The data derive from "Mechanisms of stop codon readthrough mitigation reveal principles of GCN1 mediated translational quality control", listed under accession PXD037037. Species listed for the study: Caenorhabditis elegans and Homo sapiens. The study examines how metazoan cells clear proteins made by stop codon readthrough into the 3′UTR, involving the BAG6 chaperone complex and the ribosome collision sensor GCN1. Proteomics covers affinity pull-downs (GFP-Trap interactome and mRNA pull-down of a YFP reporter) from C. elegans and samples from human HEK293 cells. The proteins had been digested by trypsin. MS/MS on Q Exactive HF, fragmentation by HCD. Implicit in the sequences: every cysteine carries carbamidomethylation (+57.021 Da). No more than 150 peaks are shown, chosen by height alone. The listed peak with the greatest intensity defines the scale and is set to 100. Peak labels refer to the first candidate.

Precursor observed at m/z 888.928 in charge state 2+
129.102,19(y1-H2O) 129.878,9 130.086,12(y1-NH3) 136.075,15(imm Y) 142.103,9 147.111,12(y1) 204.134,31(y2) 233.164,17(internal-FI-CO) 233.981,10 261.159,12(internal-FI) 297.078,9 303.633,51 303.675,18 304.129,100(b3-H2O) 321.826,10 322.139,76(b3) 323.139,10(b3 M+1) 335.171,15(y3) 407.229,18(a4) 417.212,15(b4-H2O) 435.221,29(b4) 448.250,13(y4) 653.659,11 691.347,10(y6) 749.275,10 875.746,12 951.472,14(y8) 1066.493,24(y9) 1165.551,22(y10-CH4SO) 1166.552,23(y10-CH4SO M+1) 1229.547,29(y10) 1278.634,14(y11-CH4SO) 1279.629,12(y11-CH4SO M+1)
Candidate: SSFIIYDIM[Oxidation]NELMGK 0.99
Calculated mass: 1775.8474 Da; Protein's organism: Homo sapiens